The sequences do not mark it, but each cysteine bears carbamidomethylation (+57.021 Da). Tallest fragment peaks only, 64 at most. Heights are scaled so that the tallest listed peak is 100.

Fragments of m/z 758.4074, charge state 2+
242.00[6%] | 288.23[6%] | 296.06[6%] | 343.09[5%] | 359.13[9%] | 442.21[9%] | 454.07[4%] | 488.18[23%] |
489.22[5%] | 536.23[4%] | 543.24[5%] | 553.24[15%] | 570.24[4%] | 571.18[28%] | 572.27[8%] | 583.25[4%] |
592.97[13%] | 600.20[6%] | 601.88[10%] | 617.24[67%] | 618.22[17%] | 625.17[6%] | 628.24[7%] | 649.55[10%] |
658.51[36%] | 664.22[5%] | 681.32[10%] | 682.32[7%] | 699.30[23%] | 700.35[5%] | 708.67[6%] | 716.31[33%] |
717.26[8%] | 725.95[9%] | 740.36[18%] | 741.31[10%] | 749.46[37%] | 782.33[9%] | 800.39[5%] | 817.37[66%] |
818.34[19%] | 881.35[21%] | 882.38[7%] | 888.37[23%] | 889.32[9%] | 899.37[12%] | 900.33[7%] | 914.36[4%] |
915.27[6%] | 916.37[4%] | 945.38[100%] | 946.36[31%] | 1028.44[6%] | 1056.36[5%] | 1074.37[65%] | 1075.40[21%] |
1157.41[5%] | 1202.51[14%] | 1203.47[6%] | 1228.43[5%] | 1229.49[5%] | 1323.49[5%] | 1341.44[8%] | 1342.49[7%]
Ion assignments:
  288.23 y2+
  296.06 b3-H2O+
  359.13 y3+
  442.21 b4+
  488.18 y4+
  489.22 y4+ M+1
  543.24 a5+
  553.24 b5-H2O+
  571.18 b5+
  572.27 b5+ M+1
  601.88 y11++
  617.24 y5+
  618.22 y5+ M+1
  628.24 b6+
  658.51 y12++
  681.32 b7-H2O+
  699.30 b7+
  700.35 b7+ M+1
  716.31 y6+
  717.26 y6+ M+1
  749.46 parent-H2O++
  782.33 b8-H2O+
  817.37 y7+
  818.34 y7+ M+1
  881.35 b9-H2O+
  888.37 y8+
  889.32 y8+ M+1
  899.37 b9+
  900.33 b9+ M+1
  945.38 y9+
  946.36 y9+ M+1
  1028.44 b10+
  1056.36 y10-H2O+
  1074.37 y10+
  1075.40 y10+ M+1
  1157.41 b11+
  1202.51 y11+
  1203.47 y11+ M+1
  1228.43 b12+
  1229.49 b12+ M+1
  1323.49 b13-H2O+
Rank 1: VTLQEGATVEEAIR [0.99]
Modifications: none; Molecular formula: C64H110N18O24; Precursor mass error: +4.1 ppm; Explained intensity: 83%; From protein: UPF0125 protein YfjF (yfjF, P58318); Residues: 22-35; Measured neutral mass: 1514.800 Da

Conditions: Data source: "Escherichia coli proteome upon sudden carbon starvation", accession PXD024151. This one is from Escherichia coli. The study compares the proteome of Escherichia coli in exponential growth in LB with cells that were suddenly shifted to carbon-free M9 salts for 4 hours. Each condition has two biological replicates, analysed label-free. Recorded for this sample: material: cells. Protease used: trypsin. The measurements used LTQ Orbitrap Elite as the mass spectrometer and CID for fragmentation. Fragment masses are of low resolution, good to about 0.5 m/z.